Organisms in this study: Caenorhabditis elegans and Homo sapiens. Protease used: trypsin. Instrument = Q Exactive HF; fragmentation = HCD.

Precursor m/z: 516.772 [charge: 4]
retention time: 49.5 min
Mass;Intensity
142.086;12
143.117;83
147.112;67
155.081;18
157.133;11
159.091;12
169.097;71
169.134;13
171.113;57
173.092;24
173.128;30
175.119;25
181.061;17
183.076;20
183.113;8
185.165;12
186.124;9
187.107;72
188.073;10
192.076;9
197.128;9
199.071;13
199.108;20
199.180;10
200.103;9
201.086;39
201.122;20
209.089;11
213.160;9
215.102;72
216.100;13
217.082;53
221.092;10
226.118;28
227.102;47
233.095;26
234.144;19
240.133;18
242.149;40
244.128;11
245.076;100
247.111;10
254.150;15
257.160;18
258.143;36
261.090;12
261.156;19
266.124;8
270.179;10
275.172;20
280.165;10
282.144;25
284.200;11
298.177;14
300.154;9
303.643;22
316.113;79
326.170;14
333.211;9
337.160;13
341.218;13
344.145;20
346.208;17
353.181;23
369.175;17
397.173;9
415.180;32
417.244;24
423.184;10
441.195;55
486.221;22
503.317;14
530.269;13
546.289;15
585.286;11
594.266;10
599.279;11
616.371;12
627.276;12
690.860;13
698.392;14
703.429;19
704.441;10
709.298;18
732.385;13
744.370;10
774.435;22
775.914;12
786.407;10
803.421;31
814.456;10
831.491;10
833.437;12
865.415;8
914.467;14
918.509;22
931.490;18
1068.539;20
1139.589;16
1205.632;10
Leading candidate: VDEAVAVLQAHQAK[+58.0055]EAAQK, 0.75
Observed mass: 2063.059 Da
Assignments:
internal DEA	316.113
b2	215.102
a2	187.107
y1	147.112
internal AVA	242.149
y2-NH3	258.143
b4	415.180
y7	803.421
internal EAV-H2O	282.144
y4	417.244
b3	344.145
y9	1068.539
y2	275.172
y8	931.490
y2-H2O	257.160
y3	346.208
y10	1139.589
y5	546.289
y8-NH3	914.467
internal QAH	337.160
y6	732.385
internal VLQ	341.218
y12^2+	690.860
y14^2+	775.914
b6	585.286
internal VAV	270.179
internal EAV	300.154
b4-H2O	397.173